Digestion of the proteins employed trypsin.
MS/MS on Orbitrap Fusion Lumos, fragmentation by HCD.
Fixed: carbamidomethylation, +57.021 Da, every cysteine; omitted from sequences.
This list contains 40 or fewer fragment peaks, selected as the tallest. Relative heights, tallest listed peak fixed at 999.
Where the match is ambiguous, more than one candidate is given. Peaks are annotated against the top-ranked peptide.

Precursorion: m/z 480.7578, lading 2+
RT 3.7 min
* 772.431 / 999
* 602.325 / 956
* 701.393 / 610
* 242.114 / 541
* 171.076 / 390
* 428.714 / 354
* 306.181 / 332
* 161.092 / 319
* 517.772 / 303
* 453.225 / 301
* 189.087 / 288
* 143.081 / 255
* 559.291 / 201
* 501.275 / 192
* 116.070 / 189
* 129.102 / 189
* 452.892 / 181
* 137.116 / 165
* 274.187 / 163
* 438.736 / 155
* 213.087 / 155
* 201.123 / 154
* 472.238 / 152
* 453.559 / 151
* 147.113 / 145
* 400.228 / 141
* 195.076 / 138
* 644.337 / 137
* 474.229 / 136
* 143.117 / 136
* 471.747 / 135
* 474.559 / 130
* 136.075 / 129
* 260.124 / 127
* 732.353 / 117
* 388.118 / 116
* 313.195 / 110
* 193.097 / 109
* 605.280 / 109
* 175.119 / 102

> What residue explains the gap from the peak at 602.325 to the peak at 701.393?
The observed gap, 99.068, agrees with the residue mass of valine (V), 99.068.

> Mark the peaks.
y1-H2O at 137.12; a2 at 161.09; b2-H2O at 171.08; b2 at 189.09; internal-VT at 201.12; b3-H2O at 242.11; b3 at 260.12; y3 at 313.20; y4 at 400.23; p-H2O++ at 471.75; y5 at 501.28; y6 at 602.33; y7 at 701.39; y8 at 772.43

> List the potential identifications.
STAVTTSSAK[Label:13C(6)15N(2)] (99%)